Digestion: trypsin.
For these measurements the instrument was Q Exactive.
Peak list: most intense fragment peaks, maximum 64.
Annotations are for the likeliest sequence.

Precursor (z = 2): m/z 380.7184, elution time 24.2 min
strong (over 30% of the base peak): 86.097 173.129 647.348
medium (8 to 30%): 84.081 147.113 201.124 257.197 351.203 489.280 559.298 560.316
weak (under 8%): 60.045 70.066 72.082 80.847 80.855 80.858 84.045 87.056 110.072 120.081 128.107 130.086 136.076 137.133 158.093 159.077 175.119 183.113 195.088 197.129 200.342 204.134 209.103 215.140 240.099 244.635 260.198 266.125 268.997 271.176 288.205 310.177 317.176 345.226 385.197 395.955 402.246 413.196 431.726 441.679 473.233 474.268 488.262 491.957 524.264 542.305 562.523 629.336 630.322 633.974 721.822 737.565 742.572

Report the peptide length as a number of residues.
Length: 7 residues.

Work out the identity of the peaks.
175.119 y1 +R, 288.205 y2 +L, 402.246 y3 +N, 489.280 y4 +S, 560.316 y5 +A, 647.348 y6 +S, 201.124 b2 +IS, 473.233 b5 +ASN, 158.093 y1-NH3, 271.176 y2-NH3, 542.305 y5-H2O, 629.336 y6-H2O, 630.322 y6-NH3, 183.113 b2-H2O, 173.129 a2, 159.077 int(SA), 60.045 imm. S, 86.097 imm. L/I, 87.056 imm. N

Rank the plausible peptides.
ISASNLR [0.99]

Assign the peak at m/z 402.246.
The ion y3 accounts for m/z 402.246: the last 3 residues (NLR), charge 1+.

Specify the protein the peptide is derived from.
Galactokinase (galK, A0A0B7GWT2, Treponema phagedenis), residues 74 to 80.

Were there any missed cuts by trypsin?
Zero missed sites.